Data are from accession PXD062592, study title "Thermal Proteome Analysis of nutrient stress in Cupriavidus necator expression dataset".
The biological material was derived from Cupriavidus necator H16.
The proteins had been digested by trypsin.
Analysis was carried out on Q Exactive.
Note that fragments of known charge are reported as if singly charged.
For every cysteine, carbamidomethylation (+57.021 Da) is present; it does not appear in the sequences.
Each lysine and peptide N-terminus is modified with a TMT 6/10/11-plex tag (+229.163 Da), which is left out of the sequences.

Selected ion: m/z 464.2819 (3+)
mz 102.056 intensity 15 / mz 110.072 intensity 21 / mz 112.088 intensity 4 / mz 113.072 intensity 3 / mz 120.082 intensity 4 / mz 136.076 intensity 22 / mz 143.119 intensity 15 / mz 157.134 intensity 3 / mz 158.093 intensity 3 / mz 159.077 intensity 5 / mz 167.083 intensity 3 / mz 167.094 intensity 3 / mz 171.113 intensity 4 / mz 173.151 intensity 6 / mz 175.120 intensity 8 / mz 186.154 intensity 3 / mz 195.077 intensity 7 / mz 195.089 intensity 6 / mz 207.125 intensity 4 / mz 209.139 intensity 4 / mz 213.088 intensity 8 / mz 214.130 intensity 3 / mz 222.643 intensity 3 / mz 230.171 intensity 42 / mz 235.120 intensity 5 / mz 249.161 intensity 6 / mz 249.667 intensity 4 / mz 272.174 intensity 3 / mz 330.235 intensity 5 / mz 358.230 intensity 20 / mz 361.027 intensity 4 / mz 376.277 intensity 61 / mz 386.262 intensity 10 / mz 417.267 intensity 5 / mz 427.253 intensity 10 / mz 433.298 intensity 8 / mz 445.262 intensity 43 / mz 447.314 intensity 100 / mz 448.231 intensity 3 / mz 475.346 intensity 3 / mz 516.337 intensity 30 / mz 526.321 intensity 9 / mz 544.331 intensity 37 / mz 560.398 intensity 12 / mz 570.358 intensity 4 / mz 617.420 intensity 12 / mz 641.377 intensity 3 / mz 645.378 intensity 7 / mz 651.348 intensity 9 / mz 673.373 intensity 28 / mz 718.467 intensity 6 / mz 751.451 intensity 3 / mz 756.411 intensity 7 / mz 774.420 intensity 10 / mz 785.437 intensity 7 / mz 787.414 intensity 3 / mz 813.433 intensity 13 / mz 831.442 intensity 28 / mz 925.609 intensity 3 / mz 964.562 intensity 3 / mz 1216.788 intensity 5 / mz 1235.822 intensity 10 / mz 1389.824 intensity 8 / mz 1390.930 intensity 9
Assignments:
y1 +K: 376.28
y2 +A: 447.31
y3 +L: 560.40
y4 +G: 617.42
y5 +T: 718.47
b1 +Q: 358.23
b2 +S: 445.26
b3 +V: 544.33
b4 +E: 673.37
b5 +T: 774.42
b6 +G: 831.44
b2-H2O: 427.25
b3-H2O: 526.32
b5-H2O: 756.41
b6-H2O: 813.43
a1: 330.24
a2: 417.27
a3: 516.34
a4: 645.38
internal-GL-CO: 143.12
internal-TG: 159.08
internal-GL: 171.11
imm E: 102.06
tag ion: 230.17
Candidates: {"QSVETGLAK": "very high"}
Mods: only the fixed ones; Chemical formula: C55[13C]8H109N13[15N]2O19; Calculated mass: 1389.8233 Da; Error: +0.4 ppm; Intensity explained: 69%; Bond coverage: 8 of 8; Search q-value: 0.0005; Organism: Cupriavidus necator; Residues whose order the peaks leave open: none